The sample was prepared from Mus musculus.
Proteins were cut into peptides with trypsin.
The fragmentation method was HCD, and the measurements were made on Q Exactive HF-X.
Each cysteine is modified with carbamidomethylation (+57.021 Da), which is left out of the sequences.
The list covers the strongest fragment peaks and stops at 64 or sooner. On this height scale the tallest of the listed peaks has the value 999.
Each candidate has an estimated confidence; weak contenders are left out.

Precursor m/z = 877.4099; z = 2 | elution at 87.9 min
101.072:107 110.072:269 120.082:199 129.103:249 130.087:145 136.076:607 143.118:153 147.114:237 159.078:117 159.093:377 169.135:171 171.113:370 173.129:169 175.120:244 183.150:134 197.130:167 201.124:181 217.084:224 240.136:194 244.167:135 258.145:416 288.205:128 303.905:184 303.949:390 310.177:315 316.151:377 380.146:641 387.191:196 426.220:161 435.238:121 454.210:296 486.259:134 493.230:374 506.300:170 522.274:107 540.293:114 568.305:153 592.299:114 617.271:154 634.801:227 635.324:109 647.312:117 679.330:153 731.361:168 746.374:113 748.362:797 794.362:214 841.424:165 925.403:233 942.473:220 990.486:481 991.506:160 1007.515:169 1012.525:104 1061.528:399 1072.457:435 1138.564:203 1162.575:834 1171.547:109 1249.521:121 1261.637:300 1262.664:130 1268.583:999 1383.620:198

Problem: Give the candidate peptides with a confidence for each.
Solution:
* VASLDPVFMDSQSMAR | 90%

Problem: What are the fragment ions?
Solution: 175.120 y1 +R, 592.299 y5, 679.330 y6 +S, 794.362 y7 +D, 925.403 y8 +M, 1072.457 y9 +F, 1171.547 y10 +V, 1268.583 y11 +P, 634.801 y11^2+, 1383.620 y12 +D, 171.113 b2 +VA, 258.145 b3 +S, 486.259 b5 +LD, 1162.575 b11, 240.136 b3-H2O, 942.473 b9-H2O, 143.118 a2, 316.151 SLD internal, 387.191 ASLD internal, 101.072 immonium Q, 120.082 immonium F

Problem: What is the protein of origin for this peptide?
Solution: Gamma-2-syntrophin (Sntg2, Q925E0), residues 518 to 533.

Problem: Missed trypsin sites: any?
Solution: No missed sites.